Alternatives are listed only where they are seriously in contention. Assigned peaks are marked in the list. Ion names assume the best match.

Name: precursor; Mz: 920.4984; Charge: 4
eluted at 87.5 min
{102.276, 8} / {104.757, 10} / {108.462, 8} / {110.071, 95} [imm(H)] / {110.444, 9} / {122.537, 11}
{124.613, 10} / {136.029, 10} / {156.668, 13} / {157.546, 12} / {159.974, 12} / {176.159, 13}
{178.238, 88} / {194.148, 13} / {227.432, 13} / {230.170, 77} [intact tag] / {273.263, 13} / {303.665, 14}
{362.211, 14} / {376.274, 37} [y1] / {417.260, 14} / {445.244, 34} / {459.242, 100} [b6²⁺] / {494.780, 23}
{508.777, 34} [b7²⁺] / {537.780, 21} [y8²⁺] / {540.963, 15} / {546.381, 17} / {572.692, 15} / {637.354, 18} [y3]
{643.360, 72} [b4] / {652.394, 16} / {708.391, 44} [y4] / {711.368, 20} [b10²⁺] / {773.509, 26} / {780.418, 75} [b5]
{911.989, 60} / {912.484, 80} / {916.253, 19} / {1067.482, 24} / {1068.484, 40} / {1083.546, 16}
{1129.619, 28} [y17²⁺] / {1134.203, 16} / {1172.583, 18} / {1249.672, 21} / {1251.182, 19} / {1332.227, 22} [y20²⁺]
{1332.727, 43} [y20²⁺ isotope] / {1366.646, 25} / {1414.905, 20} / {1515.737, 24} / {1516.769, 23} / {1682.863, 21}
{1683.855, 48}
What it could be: {"(tmt)-ALNDHHVYLEGTLLK(tmt)PN(deam)MVTAGHAC(cam)TK(tmt)": 0.60}
Neutral mass: 3677.964 Da

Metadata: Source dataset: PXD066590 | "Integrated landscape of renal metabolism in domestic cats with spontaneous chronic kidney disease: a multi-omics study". The sample was obtained from Felis catus. Sample details: material: kidney cortex. Proteins were proteolysed with trypsin. Which instrument? Orbitrap Fusion Lumos.